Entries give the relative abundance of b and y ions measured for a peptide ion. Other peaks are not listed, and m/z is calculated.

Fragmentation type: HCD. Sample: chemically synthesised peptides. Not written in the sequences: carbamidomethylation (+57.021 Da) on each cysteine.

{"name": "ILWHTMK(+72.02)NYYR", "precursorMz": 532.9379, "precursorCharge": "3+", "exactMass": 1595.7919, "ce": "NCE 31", "Mz": [175.119, 227.175, 326.184, 338.182, 473.726, 501.246, 548.784, 592.779, 615.289, 685.819, 742.361, 782.402, 815.405, 946.445, 982.518, 1047.493, 1184.552, 1370.631], "ab": [999, 64, 21, 81, 14, 152, 15, 459, 165, 77, 107, 7, 57, 138, 5, 292, 93, 6], "assignment": ["y1", "b2", "b5++", "y2", "y6++", "y3", "b8++", "y8++", "y4", "y9++", "y10++", "b6", "y5", "y6", "b7", "y7", "y8", "y9"]}

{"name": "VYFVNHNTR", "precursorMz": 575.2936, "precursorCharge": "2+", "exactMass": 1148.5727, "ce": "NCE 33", "Mz": [175.119, 263.139, 264.138, 276.167, 321.159, 370.694, 390.210, 410.207, 444.228, 525.759, 527.268, 641.311, 740.380, 887.448, 975.468, 1050.512], "ab": [268, 493, 46, 18, 142, 154, 92, 148, 376, 278, 243, 620, 582, 999, 18, 192], "assignment": ["y1", "b2", "y4++", "y2", "y5++", "y6++", "y3", "b3", "y7++", "y8++", "y4", "y5", "y6", "y7", "b8", "y8"]}

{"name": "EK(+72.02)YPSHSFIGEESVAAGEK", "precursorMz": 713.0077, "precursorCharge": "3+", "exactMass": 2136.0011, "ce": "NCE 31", "Mz": [147.113, 276.155, 287.663, 330.166, 333.177, 395.701, 404.214, 407.690, 451.206, 460.222, 475.251, 493.229, 524.740, 545.275, 574.320, 581.282, 590.282, 609.793, 661.352, 674.314, 730.854, 738.836, 774.370, 782.352, 790.394, 822.897, 831.886, 867.404, 901.405, 902.923, 904.429, 919.437, 976.458, 1004.487, 1048.473, 1089.542, 1161.557, 1218.579, 1236.611, 1323.643, 1460.702, 1547.734], "ab": [167, 85, 2, 607, 368, 4, 387, 20, 147, 27, 999, 162, 21, 10, 181, 25, 4, 20, 445, 25, 128, 8, 97, 17, 431, 322, 5, 10, 102, 5, 449, 193, 922, 25, 86, 260, 81, 44, 146, 123, 6, 30], "assignment": ["y1", "y2", "y6++", "b2", "y3", "y8++", "y4", "b6++", "b7++", "y9++", "y5", "b3", "b8++", "y11++", "y6", "b9++", "b4", "b10++", "y7", "b11++", "y14++", "b12++", "y15++", "b13++", "y8", "y16++", "b14++", "b15++", "b7", "b16++", "y17++", "y9", "y10", "y18++", "b8", "y11", "b9", "b10", "y12", "y13", "y14", "y15"]}

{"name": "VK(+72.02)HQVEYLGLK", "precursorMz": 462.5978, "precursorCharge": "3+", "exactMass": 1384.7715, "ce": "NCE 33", "Mz": [147.113, 260.197, 283.158, 300.192, 317.218, 397.214, 430.302, 437.251, 543.801, 565.309, 593.366, 643.859, 664.378, 722.408, 793.420, 821.477, 949.535, 1086.594], "ab": [952, 305, 387, 180, 975, 154, 645, 999, 134, 881, 665, 232, 198, 586, 290, 173, 305, 182], "assignment": ["y1", "y2", "b4++", "b2", "y3", "b6++", "y4", "b3", "y9++", "b4", "y5", "y10++", "b5", "y6", "b6", "y7", "y8", "y9"]}

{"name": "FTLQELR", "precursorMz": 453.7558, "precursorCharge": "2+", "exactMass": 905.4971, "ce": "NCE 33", "Mz": [175.119, 249.123, 273.156, 288.203, 329.698, 362.207, 417.246, 545.304, 658.388, 759.436], "ab": [233, 149, 5, 304, 18, 6, 204, 567, 999, 459], "assignment": ["y1", "b2", "y4++", "y2", "y5++", "b3", "y3", "y4", "y5", "y6"]}

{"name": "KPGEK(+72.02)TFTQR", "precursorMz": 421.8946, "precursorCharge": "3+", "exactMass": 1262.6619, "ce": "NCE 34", "Mz": [152.092, 175.119, 202.616, 226.155, 276.150, 283.176, 303.178, 306.671, 326.674, 357.195, 404.225, 412.219, 551.294, 568.291, 612.335, 652.341, 713.383, 852.457, 860.451, 981.500, 1038.521], "ab": [1, 290, 24, 122, 19, 25, 265, 40, 2, 35, 999, 131, 623, 32, 150, 254, 160, 9, 13, 3, 13], "assignment": ["y2++", "y1", "y3++", "b2", "y4++", "b3", "y2", "b5++", "y5++", "b6++", "y3", "b4", "y4", "y9++", "b5", "y5", "b6", "y6", "b7", "y7", "y8"]}

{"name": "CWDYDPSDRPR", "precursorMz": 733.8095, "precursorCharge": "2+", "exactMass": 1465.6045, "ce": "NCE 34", "Mz": [175.119, 272.172, 347.117, 364.196, 428.273, 462.144, 503.241, 560.755, 653.794, 727.385, 740.234, 842.411, 1005.475, 1120.502, 1195.447], "ab": [236, 113, 138, 999, 202, 213, 217, 16, 15, 452, 125, 25, 31, 29, 17], "assignment": ["y1", "y2", "b2", "y6++", "y3", "b3", "y8++", "y9++", "y10++", "y6", "b5", "y7", "y8", "y9", "b9"]}

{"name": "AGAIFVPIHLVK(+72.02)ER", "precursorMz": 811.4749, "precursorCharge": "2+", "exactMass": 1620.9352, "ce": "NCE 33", "Mz": [129.066, 175.119, 200.103, 313.187, 460.255, 483.790, 504.278, 532.317, 559.324, 581.851, 603.346, 655.385, 711.927, 716.430, 853.489, 906.520, 966.573, 1063.626, 1162.694, 1309.763], "ab": [13, 78, 139, 112, 106, 11, 27, 108, 14, 38, 48, 9, 8, 41, 87, 9, 39, 999, 139, 156], "assignment": ["b2", "y1", "b3", "b4", "b5", "y7++", "y3", "y8++", "b6", "y9++", "y4", "y10++", "y11++", "y5", "y6", "b9", "y7", "y8", "y9", "y10"]}

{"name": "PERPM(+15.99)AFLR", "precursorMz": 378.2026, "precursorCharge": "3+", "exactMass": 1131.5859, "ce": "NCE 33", "Mz": [175.119, 192.106, 218.139, 227.103, 240.632, 288.203, 314.150, 349.668, 375.702, 383.204, 435.271, 453.753, 506.309, 518.274, 627.292, 653.344, 698.329, 750.397, 845.397], "ab": [999, 107, 13, 139, 84, 325, 145, 47, 175, 133, 410, 270, 542, 644, 33, 47, 39, 131, 24], "assignment": ["y1", "b3++", "y3++", "b2", "b4++", "y2", "b5++", "b6++", "y6++", "b3", "y3", "y7++", "y4", "y8++", "b5", "y5", "b6", "y6", "b7"]}

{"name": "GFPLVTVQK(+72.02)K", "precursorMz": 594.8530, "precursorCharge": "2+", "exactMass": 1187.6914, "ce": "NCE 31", "Mz": [147.113, 205.097, 302.150, 338.205, 347.229, 387.740, 415.234, 444.282, 475.287, 492.808, 514.302, 574.356, 615.350, 675.404, 774.472, 887.556, 984.609], "ab": [226, 157, 292, 8, 260, 2, 82, 5, 180, 900, 57, 247, 5, 758, 999, 376, 243], "assignment": ["y1", "b2", "b3", "y5++", "y2", "y6++", "b4", "y7++", "y3", "y8++", "b5", "y4", "b6", "y5", "y6", "y7", "y8"]}

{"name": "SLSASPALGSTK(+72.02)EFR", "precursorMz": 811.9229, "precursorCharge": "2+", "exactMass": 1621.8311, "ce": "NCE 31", "Mz": [175.119, 201.123, 288.155, 322.187, 359.193, 446.225, 451.230, 540.788, 586.812, 589.314, 632.830, 668.349, 727.398, 752.394, 768.407, 839.426, 871.452, 896.447, 1009.531, 1080.568, 1177.621, 1264.653, 1422.722], "ab": [952, 999, 224, 106, 340, 28, 131, 32, 28, 492, 32, 16, 331, 322, 363, 128, 34, 721, 579, 259, 924, 339, 59], "assignment": ["y1", "b2", "b3", "y2", "b4", "b5", "y3", "y9++", "b12++", "y10++", "y11++", "y12++", "b8", "y5", "y14++", "y6", "b10", "y7", "y8", "y9", "y10", "y11", "y13"]}

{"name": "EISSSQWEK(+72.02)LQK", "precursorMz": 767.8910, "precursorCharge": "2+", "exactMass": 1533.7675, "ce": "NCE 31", "Mz": [147.113, 243.134, 275.171, 330.166, 388.255, 417.198, 452.250, 559.796, 588.372, 703.370, 717.414, 818.368, 903.493, 947.411, 1031.552, 1118.584, 1205.616, 1292.648], "ab": [816, 621, 448, 227, 349, 89, 73, 24, 629, 78, 632, 39, 999, 99, 302, 521, 565, 788], "assignment": ["y1", "b2", "y2", "b3", "y3", "b4", "y6++", "y8++", "y4", "y11++", "y5", "b7", "y6", "b8", "y7", "y8", "y9", "y10"]}